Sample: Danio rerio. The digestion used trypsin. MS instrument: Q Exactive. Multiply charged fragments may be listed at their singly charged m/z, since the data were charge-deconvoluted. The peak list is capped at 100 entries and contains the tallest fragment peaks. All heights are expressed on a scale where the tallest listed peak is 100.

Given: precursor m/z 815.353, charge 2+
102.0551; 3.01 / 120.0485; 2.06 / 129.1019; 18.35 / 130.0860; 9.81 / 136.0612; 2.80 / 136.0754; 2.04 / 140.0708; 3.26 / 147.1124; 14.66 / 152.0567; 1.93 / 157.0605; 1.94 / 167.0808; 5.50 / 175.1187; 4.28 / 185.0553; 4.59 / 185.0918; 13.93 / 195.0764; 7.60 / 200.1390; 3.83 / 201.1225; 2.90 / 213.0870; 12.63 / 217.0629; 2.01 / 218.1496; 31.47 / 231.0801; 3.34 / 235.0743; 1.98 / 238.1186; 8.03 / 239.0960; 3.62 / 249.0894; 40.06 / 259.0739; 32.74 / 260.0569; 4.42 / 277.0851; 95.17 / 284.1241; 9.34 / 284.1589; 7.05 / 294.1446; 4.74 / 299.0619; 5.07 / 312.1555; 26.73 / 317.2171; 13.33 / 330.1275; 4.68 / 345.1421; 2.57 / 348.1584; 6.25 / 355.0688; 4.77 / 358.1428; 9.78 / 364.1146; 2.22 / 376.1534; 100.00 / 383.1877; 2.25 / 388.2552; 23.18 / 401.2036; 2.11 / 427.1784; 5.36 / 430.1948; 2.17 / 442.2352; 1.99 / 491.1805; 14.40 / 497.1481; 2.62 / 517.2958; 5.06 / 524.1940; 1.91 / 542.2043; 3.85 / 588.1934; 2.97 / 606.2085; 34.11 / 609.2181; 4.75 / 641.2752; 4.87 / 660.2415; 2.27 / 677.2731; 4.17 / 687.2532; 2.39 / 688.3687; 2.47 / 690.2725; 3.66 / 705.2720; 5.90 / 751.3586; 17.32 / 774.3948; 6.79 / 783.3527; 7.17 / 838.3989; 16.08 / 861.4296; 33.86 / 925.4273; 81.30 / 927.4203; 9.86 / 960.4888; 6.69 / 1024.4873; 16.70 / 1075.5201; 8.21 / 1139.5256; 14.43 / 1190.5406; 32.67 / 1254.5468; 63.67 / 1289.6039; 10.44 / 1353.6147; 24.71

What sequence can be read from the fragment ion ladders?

With a charge of 2+, the precursor at m/z 815.353 amounts to 1628.691 Da as a neutral molecule.

y-ion ladder, read starting at the C-terminus, from H2O plus a proton (19.018):
y1 147.1124: +128.0946 = K
y2 218.1496: +71.0372 = A
y3 317.2171: +99.0675 = V
y4 388.2552: +71.0381 = A
y5 517.2958: +129.0406 = E
y7 751.3586: +234.0628 = a gap that fits M(+15.99) + S (order open)
y8 838.3989: +87.0403 = S
y9 925.4273: +87.0284 = S
y10 1024.4873: +99.0600 = V
y11 1139.5256: +115.0383 = D
y12 1254.5468: +115.0212 = D
y13 1353.6147: +99.0679 = V
Taking the last y ion from MH+ leaves 276.08 = a gap that fits E + M(+15.99) (order open)

Take a proton (1.007) as the start and read the b series from the N-terminus:
b2 277.0851: +276.0778 = a gap that fits E + M(+15.99) (order open)
b3 376.1534: +99.0683 = V
b4 491.1805: +115.0271 = D
b5 606.2085: +115.0280 = D
b6 705.2720: +99.0635 = V

What the steps support is [276.0778 Da]VDDVSS[234.0628 Da]EAVAK; they leave the rest open.

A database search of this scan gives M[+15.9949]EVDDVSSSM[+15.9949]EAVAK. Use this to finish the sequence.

276.0778 Da is M[+15.9949]E, whose residues add up to 276.078.
234.0628 Da is SM[+15.9949], whose residues add up to 234.067.
Whole peptide: calculated 1628.691 Da, measured 1628.691.

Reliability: 0.99
Annotated peaks: 147.1124 -> y1 +K; 218.1496 -> y2 +A; 317.2171 -> y3 +V; 388.2552 -> y4 +A; 517.2958 -> y5 +E; 751.3586 -> y7 +SM[+15.9949]; 838.3989 -> y8 +S; 925.4273 -> y9 +S; 1024.4873 -> y10 +V; 1139.5256 -> y11 +D; 1254.5468 -> y12 +D; 1353.6147 -> y13 +V; 277.0851 -> b2 +M[+15.9949]E; 376.1534 -> b3 +V; 491.1805 -> b4 +D; 606.2085 -> b5 +D; 705.2720 -> b6 +V; 129.1019 -> y1-H2O; 130.0860 -> y1-NH3; 200.1390 -> y2-H2O; 201.1225 -> y2-NH3; 774.3948 -> y8-CH4SO; 861.4296 -> y9-CH4SO; 1075.5201 -> y11-CH4SO; 213.0870 -> b2-CH4SO; 259.0739 -> b2-H2O; 312.1555 -> b3-CH4SO; 358.1428 -> b3-H2O; 427.1784 -> b4-CH4SO; 542.2043 -> b5-CH4SO; 588.1934 -> b5-H2O; 641.2752 -> b6-CH4SO; 120.0485 -> a1; 249.0894 -> a2; 348.1584 -> a3; 783.3527 -> precursor-CH4SO++; 217.0629 -> int SM[+15.9949]-H2O; 235.0743 -> int SM[+15.9949]; 330.1275 -> int VDD; 364.1146 -> int SM[+15.9949]E; 102.0551 -> imm E